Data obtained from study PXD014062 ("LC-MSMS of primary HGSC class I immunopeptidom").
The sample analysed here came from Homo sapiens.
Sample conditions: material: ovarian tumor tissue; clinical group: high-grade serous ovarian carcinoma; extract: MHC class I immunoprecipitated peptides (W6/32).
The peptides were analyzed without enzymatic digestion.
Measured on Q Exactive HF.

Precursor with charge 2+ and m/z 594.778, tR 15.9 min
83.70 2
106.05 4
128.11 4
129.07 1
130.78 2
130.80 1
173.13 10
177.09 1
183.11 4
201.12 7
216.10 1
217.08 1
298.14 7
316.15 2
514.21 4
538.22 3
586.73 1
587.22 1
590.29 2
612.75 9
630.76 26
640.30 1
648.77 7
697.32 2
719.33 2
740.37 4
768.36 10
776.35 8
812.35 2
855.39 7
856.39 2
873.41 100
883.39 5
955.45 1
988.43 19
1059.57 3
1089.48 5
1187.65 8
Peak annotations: 873.41 [y9] | 988.43 [y10] | 173.13 [a2] | 776.35 [y8] | 201.12 [b2] | 855.39 [y9-H2O] | 298.14 [b3-H2O] | 1089.48 [y11] | 106.05 [y1] | 183.11 [b2-H2O] | 590.29 [y6] | 316.15 [b3] | 856.39 [y9-NH3] | 719.33 [y7] | 217.08 [internal TD] | 129.07 [internal AG] | 216.10 [y3-H2O] | 955.45 [b9] | 177.09 [y2] | 640.30 [internal PGEREA]
Rank 1: VTDPGEREAGAS - 99%
Modified residues: none
Elemental formula: C47H77N15O21
Theoretical neutral mass: 1187.5418 Da
Matched intensity: 66%
Backbone bonds with an ion: 9 of 11
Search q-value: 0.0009
From protein: Piezo-type mechanosensitive ion channel component 1 (PIEZO1, Q92508)
Residues: 1625-1636
Precursor neutral mass: 1187.541 Da
Order not shown by the fragments: R7-A9